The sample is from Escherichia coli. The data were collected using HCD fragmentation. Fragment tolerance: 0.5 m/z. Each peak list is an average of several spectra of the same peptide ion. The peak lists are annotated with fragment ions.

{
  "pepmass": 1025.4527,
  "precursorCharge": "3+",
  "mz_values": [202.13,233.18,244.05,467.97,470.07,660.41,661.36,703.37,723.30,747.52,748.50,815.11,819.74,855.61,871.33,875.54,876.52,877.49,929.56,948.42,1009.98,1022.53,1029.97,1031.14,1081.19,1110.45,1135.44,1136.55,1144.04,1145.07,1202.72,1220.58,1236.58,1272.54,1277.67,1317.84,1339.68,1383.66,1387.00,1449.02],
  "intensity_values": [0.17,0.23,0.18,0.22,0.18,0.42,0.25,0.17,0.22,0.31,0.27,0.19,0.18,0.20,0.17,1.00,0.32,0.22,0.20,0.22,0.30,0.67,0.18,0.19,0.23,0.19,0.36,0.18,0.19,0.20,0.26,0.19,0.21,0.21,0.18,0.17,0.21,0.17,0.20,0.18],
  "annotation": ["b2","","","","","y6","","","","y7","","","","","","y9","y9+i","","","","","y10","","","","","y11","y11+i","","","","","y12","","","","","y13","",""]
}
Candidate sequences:
- SNPSPYM[Oxidation]FFMQDN[Deamidated]DFTLFGASPESSLK, 40%
- SNPSPYMFFM[Oxidation]QDN[Deamidated]DFTLFGASPESSLK, 40%
- SN[Deamidated]PSPYM[Oxidation]FFMQDNDFTLFGASPESSLK, 10%
These differ only in where the modification sits.
Source protein: Anthranilate synthase component 1 (trpE, P00895)
Species: Escherichia coli